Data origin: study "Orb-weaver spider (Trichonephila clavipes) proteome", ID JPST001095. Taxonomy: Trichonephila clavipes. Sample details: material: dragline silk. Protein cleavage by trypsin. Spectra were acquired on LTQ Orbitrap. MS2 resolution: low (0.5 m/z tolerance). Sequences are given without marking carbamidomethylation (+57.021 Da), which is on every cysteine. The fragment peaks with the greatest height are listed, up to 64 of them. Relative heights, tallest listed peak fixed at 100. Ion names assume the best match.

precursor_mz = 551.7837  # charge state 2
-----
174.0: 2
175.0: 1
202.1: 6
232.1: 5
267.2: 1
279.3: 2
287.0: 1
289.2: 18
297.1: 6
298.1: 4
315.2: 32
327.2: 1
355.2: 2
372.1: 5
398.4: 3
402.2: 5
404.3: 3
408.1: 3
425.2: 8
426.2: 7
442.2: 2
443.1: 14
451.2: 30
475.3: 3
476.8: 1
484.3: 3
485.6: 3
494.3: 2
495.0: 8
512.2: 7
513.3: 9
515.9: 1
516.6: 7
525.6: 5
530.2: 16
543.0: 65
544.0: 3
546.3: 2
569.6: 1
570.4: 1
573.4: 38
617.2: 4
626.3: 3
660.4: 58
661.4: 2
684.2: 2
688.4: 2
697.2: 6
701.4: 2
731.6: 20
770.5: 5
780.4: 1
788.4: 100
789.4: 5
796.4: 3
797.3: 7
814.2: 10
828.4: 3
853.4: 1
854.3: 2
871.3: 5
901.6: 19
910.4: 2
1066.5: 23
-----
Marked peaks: 232.1 [y2], 289.2 [y3], 402.2 [y4], 573.4 [y6], 660.4 [y7], 731.6 [y8], 788.4 [y9], 901.6 [y10], 451.2 [y10^2], 495.0 [y11^2], 202.1 [b2], 315.2 [b3], 372.1 [b4], 443.1 [b5], 530.2 [b6], 814.2 [b9], 871.3 [b10], 770.5 [y9-H2O], 297.1 [b3-H2O], 425.2 [b5-H2O], 512.2 [b6-H2O], 513.3 [b6-NH3], 684.2 [b8-NH3], 796.4 [b9-H2O], 797.3 [b9-NH3], 854.3 [b10-NH3], 910.4 [b11-H2O], 543.0 [precursor-H2O^2], 661.4 [y7 isotope], 789.4 [y9 isotope]
Proposed peptides:
#1 NSLGASGNIGGR	0.99
Mods: none
Formula: C43H75N17O17
Calculated monoisotopic mass: 1101.5527 Da
Bonds covered: 9 of 11
Protein match: Major ampullate spidroin 3B variant 3 (MaSp3B3, A0A8X6WIM3)
Location: 2777-2788
Precursor neutral mass: 1101.553 Da
Residues the ladder does not order: G7-N8, G11-R12